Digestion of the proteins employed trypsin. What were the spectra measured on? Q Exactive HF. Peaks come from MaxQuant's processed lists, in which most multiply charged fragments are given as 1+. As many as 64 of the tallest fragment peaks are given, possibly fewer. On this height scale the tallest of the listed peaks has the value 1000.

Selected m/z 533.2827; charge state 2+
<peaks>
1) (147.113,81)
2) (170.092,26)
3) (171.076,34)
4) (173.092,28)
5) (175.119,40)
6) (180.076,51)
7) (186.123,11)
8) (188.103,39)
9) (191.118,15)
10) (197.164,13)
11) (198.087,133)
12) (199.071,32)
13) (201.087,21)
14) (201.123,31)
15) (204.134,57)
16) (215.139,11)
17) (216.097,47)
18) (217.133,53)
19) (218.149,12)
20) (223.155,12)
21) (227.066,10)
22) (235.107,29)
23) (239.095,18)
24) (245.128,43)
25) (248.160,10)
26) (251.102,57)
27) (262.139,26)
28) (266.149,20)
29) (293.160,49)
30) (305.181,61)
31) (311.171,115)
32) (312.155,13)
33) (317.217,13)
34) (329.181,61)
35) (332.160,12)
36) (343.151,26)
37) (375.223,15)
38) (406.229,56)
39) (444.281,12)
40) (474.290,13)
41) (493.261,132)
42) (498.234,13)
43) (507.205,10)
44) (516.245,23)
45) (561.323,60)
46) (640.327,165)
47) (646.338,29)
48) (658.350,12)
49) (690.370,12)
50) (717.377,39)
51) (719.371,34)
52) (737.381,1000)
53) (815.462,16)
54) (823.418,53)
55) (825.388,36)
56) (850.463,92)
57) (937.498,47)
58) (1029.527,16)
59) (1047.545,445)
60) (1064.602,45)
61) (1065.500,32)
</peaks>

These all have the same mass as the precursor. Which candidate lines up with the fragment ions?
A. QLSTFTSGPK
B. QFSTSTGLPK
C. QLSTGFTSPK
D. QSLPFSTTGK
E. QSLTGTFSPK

D - QSLPFSTTGK. Matched b and y ions stand at 4 for A, 2 for B, 4 for C, 11 for D and 6 for E.

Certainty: high, 99%
Annotated peaks:
- y7, 737.381
- y6, 640.327
- b2-18, 198.087
- y5, 493.261
- b3-18, 311.171
- y8, 850.463
- y1, 147.113
- b3, 329.181
- y3, 305.181
- y2, 204.134
- y4, 406.229
- int PF-28, 217.133
- b2, 216.097
- y9, 937.498
- int PF, 245.128
- a2, 188.103
- y7-18, 719.371
- b2-17, 199.071
- int SL, 201.123
- int FS, 235.107
- b3-17, 312.155
- int PFS, 332.160
- y2-18, 186.123